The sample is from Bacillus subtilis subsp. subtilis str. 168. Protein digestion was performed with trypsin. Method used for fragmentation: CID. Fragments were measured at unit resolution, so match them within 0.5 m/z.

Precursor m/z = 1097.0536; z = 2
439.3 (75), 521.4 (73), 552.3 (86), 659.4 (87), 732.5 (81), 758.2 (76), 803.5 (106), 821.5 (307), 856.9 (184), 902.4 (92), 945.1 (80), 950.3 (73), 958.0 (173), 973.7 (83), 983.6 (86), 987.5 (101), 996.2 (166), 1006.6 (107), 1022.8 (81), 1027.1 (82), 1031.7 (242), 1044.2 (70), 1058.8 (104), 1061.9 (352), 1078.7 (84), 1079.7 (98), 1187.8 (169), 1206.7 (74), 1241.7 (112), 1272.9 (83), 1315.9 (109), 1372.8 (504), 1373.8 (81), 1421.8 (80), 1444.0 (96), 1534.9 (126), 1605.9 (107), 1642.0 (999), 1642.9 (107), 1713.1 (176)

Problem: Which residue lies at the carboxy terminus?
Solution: Residue: leucine or isoleucine (L/I).

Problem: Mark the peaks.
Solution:
| m/z | ion |
|---|---|
| 552.3 | b5 |
| 659.4 | y6 |
| 732.5 | b7-H2O |
| 803.5 | b8-H2O |
| 821.5 | b8 |
| 987.5 | y9 |
| 996.2 | b19²⁺ |
| 1006.6 | b10 |
| 1031.7 | b20²⁺ or y20-H2O²⁺ |
| 1058.8 | y10 |
| 1187.8 | y11 |
| 1206.7 | b12 |
| 1315.9 | y12 |
| 1372.8 | y13 |
| 1373.8 | y13 M+1 |
| 1421.8 | b14 |
| 1444.0 | y14 |
| 1534.9 | b15 |
| 1605.9 | b16 |
| 1642.0 | y16 |
| 1642.9 | y16 M+1 |
| 1713.1 | y17 |

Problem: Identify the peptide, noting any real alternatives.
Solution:
* LGFYAPTAGQEASQIATHFAL [almost certain, 99%]